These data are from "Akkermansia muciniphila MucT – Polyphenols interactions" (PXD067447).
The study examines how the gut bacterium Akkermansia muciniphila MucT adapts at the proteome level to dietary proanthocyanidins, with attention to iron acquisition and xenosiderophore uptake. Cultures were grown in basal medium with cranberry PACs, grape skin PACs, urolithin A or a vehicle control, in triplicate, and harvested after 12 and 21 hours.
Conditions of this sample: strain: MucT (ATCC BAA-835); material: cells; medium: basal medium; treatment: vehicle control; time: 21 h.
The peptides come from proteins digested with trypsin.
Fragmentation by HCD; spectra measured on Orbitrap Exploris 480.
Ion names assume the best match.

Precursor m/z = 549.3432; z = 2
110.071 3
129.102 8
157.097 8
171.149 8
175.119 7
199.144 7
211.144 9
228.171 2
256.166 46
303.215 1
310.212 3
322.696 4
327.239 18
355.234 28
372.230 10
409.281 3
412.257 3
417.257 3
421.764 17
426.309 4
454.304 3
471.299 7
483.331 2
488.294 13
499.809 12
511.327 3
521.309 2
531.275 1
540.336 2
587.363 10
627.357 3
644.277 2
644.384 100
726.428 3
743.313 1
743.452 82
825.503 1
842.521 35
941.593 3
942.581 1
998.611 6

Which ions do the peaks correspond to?
129.10: a2
157.10: b2
171.15: internal VV-CO
175.12: y1
199.14: internal VV
228.17: a3
256.17: b3
303.22: y2
322.70: y6^2+
327.24: a4
355.23: b4
372.23: y7^2+
417.26: y3
421.76: y8^2+
426.31: a5
454.30: b5
471.30: y9^2+
483.33: a6
488.29: y4
499.81: y10^2+
511.33: b6
540.34: precursor-H2O^2+
587.36: y5
627.36: y6-NH3
644.38: y6
726.43: y7-NH3
743.45: y7
842.52: y8
941.59: y9
998.61: y10

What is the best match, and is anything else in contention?
* VGVVVGVANKR | 0.99

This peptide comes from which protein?
Enoyl-[acyl-carrier-protein] reductase [NADH] (Amuc_1642, B2UM18), residues 10 to 20.

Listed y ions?
y1, y2, y3, y4, y5, y6, y7, y8, y9 and y10.

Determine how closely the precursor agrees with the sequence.
The mass error is +0.2 ppm, as the calculated m/z is 549.3431.

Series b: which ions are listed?
b2, b3, b4, b5 and b6.